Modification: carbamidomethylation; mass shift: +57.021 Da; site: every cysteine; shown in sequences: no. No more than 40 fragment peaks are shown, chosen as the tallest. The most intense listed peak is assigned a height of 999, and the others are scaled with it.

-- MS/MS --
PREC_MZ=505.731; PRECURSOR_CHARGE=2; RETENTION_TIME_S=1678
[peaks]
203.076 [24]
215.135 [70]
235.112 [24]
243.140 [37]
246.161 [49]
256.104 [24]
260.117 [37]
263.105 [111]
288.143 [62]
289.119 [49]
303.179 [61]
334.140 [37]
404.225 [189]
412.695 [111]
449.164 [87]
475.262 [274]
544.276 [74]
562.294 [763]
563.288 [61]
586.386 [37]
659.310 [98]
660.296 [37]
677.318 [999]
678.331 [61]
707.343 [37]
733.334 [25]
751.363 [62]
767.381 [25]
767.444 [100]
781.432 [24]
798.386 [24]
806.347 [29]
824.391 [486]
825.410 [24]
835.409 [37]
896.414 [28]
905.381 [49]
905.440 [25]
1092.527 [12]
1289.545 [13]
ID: DAFDSATGAR [99%]
Chemical formula: C41H63N13O17
Cleavages seen: 6 of 9
Neutral mass: 1009.447 Da
Fragment assignments: 263.105: internal-FD, 303.179: y3, 334.140: b3, 404.225: y4, 412.695: y8++, 449.164: b4, 475.262: y5, 544.276: y6-H2O, 562.294: y6, 659.310: y7-H2O, 660.296: y7-NH3, 677.318: y7, 824.391: y8

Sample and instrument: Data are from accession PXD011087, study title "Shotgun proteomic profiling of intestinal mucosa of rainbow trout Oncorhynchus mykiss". The sample originates from Oncorhynchus mykiss. Posterior intestinal mucosa scraped, pooled from 3 fish, lysed in urea/thiourea/CHAPS buffer, FASP digestion with trypsin/Lys-C, iRT peptides spiked; microflow C18 LC on TripleTOF 5600+, information-dependent acquisition (Top-40) for library, SWATH for quantification. Sample details: material: posterior intestinal mucosa; treatment: Yersinia ruckeri biotype 1 (CSF007-82) bath exposure; time: 3 days post exposure; extract: FASP tryptic digest. Protease: trypsin. Run on TripleTOF 5600.